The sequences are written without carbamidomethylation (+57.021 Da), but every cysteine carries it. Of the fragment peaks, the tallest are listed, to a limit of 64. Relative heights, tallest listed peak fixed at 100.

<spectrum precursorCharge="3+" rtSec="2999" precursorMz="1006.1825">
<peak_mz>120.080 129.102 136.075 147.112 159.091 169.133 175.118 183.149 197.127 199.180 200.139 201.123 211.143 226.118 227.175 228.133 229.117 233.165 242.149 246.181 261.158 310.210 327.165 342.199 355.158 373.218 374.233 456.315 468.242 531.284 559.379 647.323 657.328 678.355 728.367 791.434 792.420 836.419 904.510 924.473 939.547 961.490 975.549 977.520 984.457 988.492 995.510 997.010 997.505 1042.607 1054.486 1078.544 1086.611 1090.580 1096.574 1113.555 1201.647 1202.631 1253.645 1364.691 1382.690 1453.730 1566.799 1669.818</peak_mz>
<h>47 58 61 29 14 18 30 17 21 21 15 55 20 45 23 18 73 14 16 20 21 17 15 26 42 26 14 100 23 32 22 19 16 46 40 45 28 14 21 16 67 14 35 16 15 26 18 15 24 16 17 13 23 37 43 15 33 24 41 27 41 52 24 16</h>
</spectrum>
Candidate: AGGKTQNAPVATPQELAEYDAIIFGTPTR (confident)
Formula: C133H210N36O44 | Share of listed intensity explained: 53% | Measured neutral mass: 3015.526 Da
Matched peaks:
y1 175.118
y3 373.218
y5 531.284
y6 678.355
y7 791.434
y8 904.510
y9 975.549
y10 1090.580
y11 1253.645
y12 1382.690
y13 1453.730
y14 1566.799
b7 657.328
b8 728.367
b10 924.473
b11 995.510
b12 1096.574
b22²⁺ 1113.555
y12-H2O 1364.691
b11-H2O 977.520
b12-H2O 1078.544
internal PV-CO 169.133
internal PV 197.127
internal II-CO 199.180
internal PQ 226.118
internal II 227.175
internal IF-CO 233.165
internal IF 261.158
internal TPQ 327.165
internal PQE 355.158
internal PQEL 468.242
imm. F 120.080
imm. Y 136.075

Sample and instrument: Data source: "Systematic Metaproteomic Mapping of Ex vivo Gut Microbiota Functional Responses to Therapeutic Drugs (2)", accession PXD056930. Peptides were produced with trypsin as the protease. Spectra from Orbitrap Exploris 480, fragmentation method HCD.